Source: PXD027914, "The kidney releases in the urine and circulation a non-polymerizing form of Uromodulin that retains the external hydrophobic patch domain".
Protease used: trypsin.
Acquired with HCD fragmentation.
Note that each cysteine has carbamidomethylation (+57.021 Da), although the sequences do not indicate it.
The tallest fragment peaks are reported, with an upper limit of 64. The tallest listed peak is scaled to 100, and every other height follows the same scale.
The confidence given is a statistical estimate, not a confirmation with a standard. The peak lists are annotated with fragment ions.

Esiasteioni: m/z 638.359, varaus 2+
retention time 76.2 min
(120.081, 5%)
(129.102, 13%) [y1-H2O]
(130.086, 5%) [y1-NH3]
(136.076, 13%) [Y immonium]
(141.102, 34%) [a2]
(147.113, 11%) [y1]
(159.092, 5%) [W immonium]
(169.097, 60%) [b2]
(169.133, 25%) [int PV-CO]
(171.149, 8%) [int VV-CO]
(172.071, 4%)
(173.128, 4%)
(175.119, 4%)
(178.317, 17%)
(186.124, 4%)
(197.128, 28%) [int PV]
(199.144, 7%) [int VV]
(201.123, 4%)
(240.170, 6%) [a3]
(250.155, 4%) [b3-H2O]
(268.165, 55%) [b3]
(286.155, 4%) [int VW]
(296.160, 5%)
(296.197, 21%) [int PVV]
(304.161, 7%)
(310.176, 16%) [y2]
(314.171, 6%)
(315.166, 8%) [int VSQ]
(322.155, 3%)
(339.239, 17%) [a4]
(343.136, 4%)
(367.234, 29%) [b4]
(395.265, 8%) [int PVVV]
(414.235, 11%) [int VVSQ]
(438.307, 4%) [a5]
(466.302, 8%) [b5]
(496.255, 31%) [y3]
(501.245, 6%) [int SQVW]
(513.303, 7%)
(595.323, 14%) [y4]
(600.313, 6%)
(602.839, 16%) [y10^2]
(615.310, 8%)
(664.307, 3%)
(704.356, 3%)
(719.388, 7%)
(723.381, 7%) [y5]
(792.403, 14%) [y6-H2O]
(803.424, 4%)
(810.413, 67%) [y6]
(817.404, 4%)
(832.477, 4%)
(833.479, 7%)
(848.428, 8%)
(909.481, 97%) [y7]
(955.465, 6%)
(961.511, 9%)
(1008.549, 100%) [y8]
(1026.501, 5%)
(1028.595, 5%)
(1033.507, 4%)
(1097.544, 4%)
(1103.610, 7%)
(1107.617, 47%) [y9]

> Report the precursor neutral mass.
Mass (neutral) 1274.703 Da, computed as (m/z − 1.00728) × 2.

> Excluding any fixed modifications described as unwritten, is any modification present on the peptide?
Negative.

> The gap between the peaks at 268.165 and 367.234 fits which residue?
With a residue mass of 99.068, valine (V) matches the gap of 99.069.

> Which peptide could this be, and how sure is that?
  APVVVSQVWYK: confident